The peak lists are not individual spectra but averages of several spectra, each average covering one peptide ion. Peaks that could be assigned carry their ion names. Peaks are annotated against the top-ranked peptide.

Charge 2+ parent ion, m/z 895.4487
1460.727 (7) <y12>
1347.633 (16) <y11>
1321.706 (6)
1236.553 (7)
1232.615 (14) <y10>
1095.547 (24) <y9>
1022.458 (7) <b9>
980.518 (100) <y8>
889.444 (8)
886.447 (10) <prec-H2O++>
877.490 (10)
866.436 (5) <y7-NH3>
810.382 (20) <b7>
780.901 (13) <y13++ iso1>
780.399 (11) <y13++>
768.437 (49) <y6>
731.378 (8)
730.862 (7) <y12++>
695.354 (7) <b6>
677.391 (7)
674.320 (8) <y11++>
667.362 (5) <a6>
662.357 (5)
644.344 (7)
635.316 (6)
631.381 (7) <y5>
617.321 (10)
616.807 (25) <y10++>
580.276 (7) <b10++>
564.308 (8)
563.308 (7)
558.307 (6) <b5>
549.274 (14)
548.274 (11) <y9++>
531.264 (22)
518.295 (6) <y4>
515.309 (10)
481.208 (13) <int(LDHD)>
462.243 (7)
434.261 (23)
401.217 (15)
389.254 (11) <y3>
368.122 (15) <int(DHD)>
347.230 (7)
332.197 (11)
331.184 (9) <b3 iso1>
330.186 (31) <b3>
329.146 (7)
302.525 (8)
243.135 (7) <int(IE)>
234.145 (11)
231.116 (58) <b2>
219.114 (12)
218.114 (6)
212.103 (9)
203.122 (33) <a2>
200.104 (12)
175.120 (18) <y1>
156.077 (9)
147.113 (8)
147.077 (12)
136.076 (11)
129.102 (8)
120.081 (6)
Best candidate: MVVLDHDPDHIETLR
Estimated probability: 99%
PTMs: none
Molecular formula: C77H124N22O25S
Matched intensity: 64%
Bond coverage: 11 of 14
Species: Escherichia coli
Order not fixed by the main ion series: M1-V2, P8-D9, T13-L14

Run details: Species: Escherichia coli. Fragmentation technique: HCD.